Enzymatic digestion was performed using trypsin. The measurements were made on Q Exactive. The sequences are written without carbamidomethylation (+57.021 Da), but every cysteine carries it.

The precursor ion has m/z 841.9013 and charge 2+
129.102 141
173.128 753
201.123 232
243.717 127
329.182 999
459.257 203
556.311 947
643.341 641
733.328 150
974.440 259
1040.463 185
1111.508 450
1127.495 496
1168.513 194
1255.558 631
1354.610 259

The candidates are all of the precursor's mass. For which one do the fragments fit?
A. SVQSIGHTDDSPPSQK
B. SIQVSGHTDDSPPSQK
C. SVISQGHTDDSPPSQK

Result: B, SIQVSGHTDDSPPSQK. Compare the matched b and y ions: 8 for A, 12 for B and 8 for C.

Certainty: 99%
Assignments: b3 (329.182); y5 (556.311); a2 (173.128); y6 (643.341); y12 (1255.558); b11 (1127.495); y10 (1111.508); y13 (1354.610); y9 (974.440); b2 (201.123); y4 (459.257); y11 (1168.513); b10 (1040.463); y14-NH3++ (733.328); y1-H2O (129.102)